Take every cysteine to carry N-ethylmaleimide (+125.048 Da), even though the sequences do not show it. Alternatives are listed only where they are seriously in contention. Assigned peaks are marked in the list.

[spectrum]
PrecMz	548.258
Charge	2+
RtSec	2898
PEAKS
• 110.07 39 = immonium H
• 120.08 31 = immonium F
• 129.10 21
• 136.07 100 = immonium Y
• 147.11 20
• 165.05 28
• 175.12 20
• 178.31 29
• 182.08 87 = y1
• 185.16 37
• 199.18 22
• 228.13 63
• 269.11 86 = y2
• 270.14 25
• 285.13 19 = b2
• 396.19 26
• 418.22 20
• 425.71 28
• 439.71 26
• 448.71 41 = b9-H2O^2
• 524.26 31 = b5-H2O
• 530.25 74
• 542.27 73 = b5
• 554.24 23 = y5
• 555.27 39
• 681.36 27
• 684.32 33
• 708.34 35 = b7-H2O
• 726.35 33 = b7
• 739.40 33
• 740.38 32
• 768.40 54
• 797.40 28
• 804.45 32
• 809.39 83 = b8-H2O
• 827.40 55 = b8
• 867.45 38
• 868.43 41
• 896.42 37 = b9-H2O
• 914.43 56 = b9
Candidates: {"HFGLSPSTSY": 0.99}
Matched intensity: 51%
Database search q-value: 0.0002
Source protein: EKC/KEOPS complex subunit CGI121 (AAT19DRAFT_14045, A0A2T0AAH5)
Location: 106-115

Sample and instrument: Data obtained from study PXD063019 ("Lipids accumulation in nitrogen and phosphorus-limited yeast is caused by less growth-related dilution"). The study's record names Yarrowia lipolytica and Rhodotorula toruloides. The sample: strain: IFO0880; material: cells; method: label-free data-dependent acquisition, Orbitrap Fusion Lumos. The peptides come from proteins digested with trypsin. Acquired with HCD fragmentation.